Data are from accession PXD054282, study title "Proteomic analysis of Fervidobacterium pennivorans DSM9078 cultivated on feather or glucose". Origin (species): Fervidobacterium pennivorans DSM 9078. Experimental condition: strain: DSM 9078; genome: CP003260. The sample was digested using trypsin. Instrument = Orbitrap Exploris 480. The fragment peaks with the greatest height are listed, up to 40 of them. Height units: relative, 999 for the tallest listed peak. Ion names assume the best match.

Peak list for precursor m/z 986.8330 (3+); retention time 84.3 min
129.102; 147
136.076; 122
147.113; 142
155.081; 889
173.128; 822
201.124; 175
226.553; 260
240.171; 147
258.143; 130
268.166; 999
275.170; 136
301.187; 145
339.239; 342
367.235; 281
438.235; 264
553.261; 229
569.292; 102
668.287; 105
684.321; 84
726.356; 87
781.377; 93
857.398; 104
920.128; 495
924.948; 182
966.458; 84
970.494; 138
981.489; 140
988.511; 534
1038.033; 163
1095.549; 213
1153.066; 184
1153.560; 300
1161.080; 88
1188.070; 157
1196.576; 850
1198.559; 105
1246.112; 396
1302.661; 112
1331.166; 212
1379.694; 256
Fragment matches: 147.113: y1 +K, 275.170: y2 +Q, 438.235: y3 +Y, 553.261: y4 +D, 668.287: y5 +D, 781.377: y6 +L, 966.458: y8 +GQ, 924.948: y15^2, 981.489: y16^2 +I, 1038.033: y17^2 +L, 1095.549: y18^2 +D, 1153.066: y19^2 +D, 1196.576: y20^2 +S, 1246.112: y21^2 +V, 1302.661: y22^2 +L, 1331.166: y23^2 +G, 1379.694: y24^2 +P, 920.128: y24^3, 201.124: b2 +SI, 129.102: y1-18, 258.143: y2-17, 1188.070: y20-17^2, 988.511: b18-17^2, 173.128: a2, 155.081: internal PG, 268.166: internal IPG, 367.235: internal PGLV, 569.292: internal PGLVSD, 136.076: imm Y, 1153.560: y19^2 13C
Sequence: SIPGLVSDDLINQELRNQGQLDDYQK
Confidence in the match: 99%
Not ruled out: none found
Monoisotopic mass: 2957.4730 Da
Intensity explained: 86%
Backbone bonds with an ion: 17 of 25
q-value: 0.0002
Protein match: ABC-type sugar transport system, periplasmic component (Ferpe_0448, H9UAP5)
Protein positions: 225-250
Species: Fervidobacterium pennivorans